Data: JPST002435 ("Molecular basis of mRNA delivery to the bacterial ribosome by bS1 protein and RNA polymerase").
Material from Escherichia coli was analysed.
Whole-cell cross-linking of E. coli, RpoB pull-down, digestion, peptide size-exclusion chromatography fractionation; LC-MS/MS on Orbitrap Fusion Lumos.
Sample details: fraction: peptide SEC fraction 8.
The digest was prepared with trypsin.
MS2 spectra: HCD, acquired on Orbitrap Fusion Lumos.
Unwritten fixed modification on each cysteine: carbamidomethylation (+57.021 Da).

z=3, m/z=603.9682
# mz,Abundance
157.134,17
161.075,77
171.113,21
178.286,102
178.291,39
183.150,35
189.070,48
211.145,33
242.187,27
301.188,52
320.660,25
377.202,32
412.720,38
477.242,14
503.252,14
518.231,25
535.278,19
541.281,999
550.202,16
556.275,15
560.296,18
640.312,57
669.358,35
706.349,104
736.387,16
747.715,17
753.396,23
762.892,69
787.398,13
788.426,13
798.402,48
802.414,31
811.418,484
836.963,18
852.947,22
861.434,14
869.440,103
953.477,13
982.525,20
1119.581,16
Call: GMPLYEHIAELN[-17.0265]GTPGK
Match confidence: likely, 70%
Lower-ranked matches: none of these [unlikely, 30%]
Annotation: a2 = 161.075, internal-PL-CO = 183.150, b2 = 189.070, internal-PL = 211.145, y3 = 301.188, internal-PLYE = 503.252, y15 3+ = 541.281, y6 = 556.275, y11 2+ = 560.296, internal-PLYEH = 640.312, y7 = 669.358, y13 2+ = 706.349, internal-PLYEHI = 753.396, y14 2+ = 762.892, y8 = 798.402, y15-H2O 2+ = 802.414, y15 2+ = 811.418, y9 = 869.440, y10 = 982.525, y11 = 1119.581